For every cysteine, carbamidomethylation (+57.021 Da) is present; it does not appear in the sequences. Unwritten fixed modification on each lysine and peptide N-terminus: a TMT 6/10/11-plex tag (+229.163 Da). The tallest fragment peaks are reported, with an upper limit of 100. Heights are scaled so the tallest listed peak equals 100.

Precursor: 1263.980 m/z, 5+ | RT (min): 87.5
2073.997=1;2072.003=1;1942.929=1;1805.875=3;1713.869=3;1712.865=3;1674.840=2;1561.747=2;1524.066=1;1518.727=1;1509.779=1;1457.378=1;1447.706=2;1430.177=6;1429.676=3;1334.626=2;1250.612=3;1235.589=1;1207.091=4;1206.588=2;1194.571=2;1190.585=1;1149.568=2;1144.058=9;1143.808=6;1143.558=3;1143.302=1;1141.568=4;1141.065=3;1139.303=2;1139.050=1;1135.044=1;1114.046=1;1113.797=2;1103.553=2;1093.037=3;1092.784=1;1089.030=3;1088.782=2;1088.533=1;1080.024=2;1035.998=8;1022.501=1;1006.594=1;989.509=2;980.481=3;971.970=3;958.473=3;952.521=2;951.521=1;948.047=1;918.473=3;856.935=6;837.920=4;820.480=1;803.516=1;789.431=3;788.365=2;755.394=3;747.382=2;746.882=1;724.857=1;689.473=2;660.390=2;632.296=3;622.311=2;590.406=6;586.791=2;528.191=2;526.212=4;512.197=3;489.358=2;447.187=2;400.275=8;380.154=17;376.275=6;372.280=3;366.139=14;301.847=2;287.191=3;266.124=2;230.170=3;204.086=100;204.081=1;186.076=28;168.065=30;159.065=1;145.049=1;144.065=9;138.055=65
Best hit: none found
Neutral mass: 6314.864 Da

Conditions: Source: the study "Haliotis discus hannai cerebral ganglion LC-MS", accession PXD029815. The sample was obtained from Haliotis discus hannai. Recorded for this sample: run type: fraction series; material: cerebral ganglion; time of day: 00:00 (group D) and 12:00 (group L) mixed in TMT set. enzyme=trypsin. MS instrument: LTQ FT | fragmentation: HCD.